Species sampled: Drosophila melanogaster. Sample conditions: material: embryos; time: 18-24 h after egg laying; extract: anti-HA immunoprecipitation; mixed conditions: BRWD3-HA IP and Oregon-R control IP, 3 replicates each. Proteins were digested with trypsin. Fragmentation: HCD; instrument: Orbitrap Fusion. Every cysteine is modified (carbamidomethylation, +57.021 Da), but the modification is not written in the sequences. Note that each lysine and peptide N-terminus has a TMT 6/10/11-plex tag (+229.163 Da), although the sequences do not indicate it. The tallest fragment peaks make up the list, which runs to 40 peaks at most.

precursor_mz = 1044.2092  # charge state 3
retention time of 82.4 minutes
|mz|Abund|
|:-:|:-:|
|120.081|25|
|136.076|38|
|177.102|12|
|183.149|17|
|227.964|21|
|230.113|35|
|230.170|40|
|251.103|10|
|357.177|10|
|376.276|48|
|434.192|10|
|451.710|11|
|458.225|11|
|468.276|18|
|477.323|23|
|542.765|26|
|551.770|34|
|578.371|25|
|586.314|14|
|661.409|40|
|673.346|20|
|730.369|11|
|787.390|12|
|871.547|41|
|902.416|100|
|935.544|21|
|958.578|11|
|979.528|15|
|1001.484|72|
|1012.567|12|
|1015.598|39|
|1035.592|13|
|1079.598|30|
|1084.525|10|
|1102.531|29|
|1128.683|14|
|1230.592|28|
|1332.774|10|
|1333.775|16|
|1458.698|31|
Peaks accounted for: 120.081 is Imm-F, 136.076 is Imm-Y, 230.113 is internal TQ, 230.170 is whole tag, 357.177 is internal QID, 376.276 is y1, 458.225 is internal TQID, 468.276 is y6(2+), 477.323 is y2, 578.371 is y3, 586.314 is b3, 661.409 is y4-CH4SO, 673.346 is b4, 730.369 is b5, 787.390 is b6, 871.547 is y6-CH4SO, 902.416 is b7, 935.544 is y6, 958.578 is y7-CH4SO, 1001.484 is b8, 1015.598 is y8-CH4SO, 1079.598 is y8, 1084.525 is b9-H2O, 1102.531 is b9, 1128.683 is y9-CH4SO, 1230.592 is b10, 1332.774 is y11-CH4SO, 1458.698 is b12
Best match: NNQSGGDVTQIDYIGFIGSPIM(ox)TTK (prob. 99%)
Modifications: oxidation on M22
Elemental formula: C131[13C]8H222N32[15N]2O45S
Calculated mass: 3129.6058 Da
Backbone bonds with an ion: 14 of 24
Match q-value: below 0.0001
Species: Drosophila melanogaster